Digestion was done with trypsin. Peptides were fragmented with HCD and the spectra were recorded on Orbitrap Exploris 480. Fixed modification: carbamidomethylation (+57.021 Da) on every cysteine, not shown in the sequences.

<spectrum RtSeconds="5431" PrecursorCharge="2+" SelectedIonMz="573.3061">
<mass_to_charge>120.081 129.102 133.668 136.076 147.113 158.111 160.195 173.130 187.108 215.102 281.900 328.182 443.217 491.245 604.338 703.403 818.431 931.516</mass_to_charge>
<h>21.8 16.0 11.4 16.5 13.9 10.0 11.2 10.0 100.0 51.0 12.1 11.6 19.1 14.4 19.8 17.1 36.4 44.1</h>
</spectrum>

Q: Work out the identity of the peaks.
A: 129.102: y(1)-H2O | 147.113: y(1) | 187.108: a(2) | 215.102: b(2) | 328.182: b(3) | 443.217: b(4) | 491.245: y(4) | 604.338: y(5) | 703.403: y(6) | 818.431: y(7) | 931.516: y(8)

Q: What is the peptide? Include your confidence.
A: DVLDVLETNK (confident, 99%)